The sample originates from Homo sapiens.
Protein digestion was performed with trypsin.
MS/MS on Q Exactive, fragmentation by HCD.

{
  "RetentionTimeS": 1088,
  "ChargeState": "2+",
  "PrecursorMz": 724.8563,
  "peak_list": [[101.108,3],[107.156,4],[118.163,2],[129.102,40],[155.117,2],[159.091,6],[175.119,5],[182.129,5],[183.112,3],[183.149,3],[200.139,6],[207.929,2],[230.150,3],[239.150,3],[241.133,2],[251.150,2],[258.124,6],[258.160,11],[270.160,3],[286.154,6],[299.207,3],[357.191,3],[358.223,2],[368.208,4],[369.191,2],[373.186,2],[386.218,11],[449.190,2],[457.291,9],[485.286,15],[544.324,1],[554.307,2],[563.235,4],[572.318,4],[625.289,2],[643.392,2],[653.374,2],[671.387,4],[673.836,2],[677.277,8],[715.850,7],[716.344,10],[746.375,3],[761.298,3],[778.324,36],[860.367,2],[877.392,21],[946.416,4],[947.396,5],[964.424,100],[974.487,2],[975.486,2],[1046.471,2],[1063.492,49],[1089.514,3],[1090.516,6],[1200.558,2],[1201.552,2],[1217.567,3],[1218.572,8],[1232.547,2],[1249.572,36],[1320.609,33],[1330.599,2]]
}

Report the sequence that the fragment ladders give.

Neutral mass 1447.698 Da (precursor m/z 724.8563, 2+).

y series from the C-terminal end, starting value H2O + H+ (19.018):
y1 175.119: +156.101 = R
y3 449.190: +274.071 = tentatively C(+57.02) + N, order unknown
y4 563.235: +114.045 = N
y5 677.277: +114.042 = N
y6 778.324: +101.047 = T
y7 877.392: +99.068 = V
y8 964.424: +87.032 = S
y9 1063.492: +99.068 = V
y10 1249.572: +186.080 = W
y11 1320.609: +71.037 = A
The whole peptide (MH+) lies 128.10 above the last y ion, matching K

In the b series, reading runs from the N-terminus and begins at a proton (1.007):
b2 200.139: +199.132 = tentatively A + K, order unknown
b3 386.218: +186.079 = W
b4 485.286: +99.068 = V
b5 572.318: +87.032 = S
b6 671.387: +99.069 = V

So far the sequence reads KAWVSVTNN{274.071}R, with masses in place of the unread parts.

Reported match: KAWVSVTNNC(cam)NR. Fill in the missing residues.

Gap 274.071 -> C(cam)N (274.074)
The whole peptide comes to 1447.699 Da, against 1447.698 measured.

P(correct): 0.99
Peaks accounted for: a1 = 101.108, imm(W) = 159.091, y1 = 175.119, b2-H2O = 182.129, b2-NH3 = 183.112, b2 = 200.139, internal AW = 258.124, internal WV-CO = 258.160, internal WV = 286.154, internal AWV = 357.191, a3 = 358.223, b3-H2O = 368.208, b3-NH3 = 369.191, internal WVS = 373.186, b3 = 386.218, y3 = 449.190, a4 = 457.291, b4 = 485.286, a5 = 544.324, b5-H2O = 554.307, y4 = 563.235, b5 = 572.318, y10 2+ = 625.289, a6 = 643.392, b6-H2O = 653.374, b6 = 671.387, y5 = 677.277, parent-H2O 2+ = 715.850, parent-NH3 2+ = 716.344, y6-NH3 = 761.298, y6 = 778.324, y7-NH3 = 860.367, y7 = 877.392, y8-H2O = 946.416, y8-NH3 = 947.396, y8 = 964.424, y9-NH3 = 1046.471, y9 = 1063.492, y10-NH3 = 1232.547, y10 = 1249.572, y11 = 1320.609